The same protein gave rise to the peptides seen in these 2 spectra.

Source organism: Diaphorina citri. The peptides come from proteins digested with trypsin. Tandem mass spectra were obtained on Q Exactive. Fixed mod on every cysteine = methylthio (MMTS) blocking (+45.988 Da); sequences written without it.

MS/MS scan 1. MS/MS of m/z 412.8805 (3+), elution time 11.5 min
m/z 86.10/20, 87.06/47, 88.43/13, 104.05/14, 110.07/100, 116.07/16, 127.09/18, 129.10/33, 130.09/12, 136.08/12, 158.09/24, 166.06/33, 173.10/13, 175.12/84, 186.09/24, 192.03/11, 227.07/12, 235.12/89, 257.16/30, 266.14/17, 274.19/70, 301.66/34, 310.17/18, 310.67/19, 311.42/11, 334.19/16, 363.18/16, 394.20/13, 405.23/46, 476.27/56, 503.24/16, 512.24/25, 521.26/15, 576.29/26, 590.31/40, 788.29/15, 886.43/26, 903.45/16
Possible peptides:
* VPHQNANAMVR	near certain
Fragment ions:
ion	m/z
immonium N	87.06
immonium M	104.05
immonium H	110.07
y1-NH3	158.09
y1	175.12
internal-NA	186.09
internal-PH	235.12
y2-NH3	257.16
y2	274.19
b3	334.19
internal-PHQ	363.18
y3	405.23
y4	476.27
y9-NH3²⁺	512.24
b5	576.29
y5	590.31
y8-NH3	886.43
y8	903.45

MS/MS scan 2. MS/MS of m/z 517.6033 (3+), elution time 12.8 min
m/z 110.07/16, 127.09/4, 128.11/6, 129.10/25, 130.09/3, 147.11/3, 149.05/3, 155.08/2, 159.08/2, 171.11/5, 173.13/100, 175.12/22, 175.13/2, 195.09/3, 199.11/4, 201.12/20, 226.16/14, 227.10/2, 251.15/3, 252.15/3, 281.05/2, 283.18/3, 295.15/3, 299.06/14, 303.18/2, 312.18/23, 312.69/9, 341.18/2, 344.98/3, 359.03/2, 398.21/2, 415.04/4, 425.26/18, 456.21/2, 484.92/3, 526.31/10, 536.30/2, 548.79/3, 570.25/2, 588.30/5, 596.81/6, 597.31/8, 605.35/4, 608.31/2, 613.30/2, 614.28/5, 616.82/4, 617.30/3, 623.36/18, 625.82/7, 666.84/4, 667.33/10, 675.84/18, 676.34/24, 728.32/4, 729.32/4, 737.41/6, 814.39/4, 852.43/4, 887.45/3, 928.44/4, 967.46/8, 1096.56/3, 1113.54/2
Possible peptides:
* TVTGPKDDNPTLHR	near certain
Fragment ions:
ion	m/z
immonium H	110.07
internal-GP-CO	127.09
internal-GP	155.08
internal-TG	159.08
internal-PT-CO	171.11
a2	173.13
y1	175.12
internal-PT	199.11
b2	201.12
internal-PK	226.16
internal-LH	251.15
internal-GPK	283.18
y2-NH3	295.15
y5-H2O²⁺	303.18
y2	312.18
b4-H2O	341.18
y3	425.26
b9-NH3²⁺	456.21
y4	526.31
internal-PKDDN	570.25
y10-NH3²⁺	588.30
y10²⁺	596.81
y10²⁺ isotope	597.31
y5-H2O	605.35
y5	623.36
y12-H2O²⁺	666.84
y12-NH3²⁺	667.33
y12²⁺	675.84
y12²⁺ isotope	676.34
y6	737.41
b8	814.39
y7	852.43
b9	928.44
y8	967.46

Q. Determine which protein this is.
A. Chitinase-like protein EN03 (LOC103523836, A0A3Q0JKF3).

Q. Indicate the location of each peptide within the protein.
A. TVTGPKDDNPTLHR (176-189), VPHQNANAMVR (266-276).

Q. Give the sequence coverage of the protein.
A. Out of 436 residues, 25; that is 6%.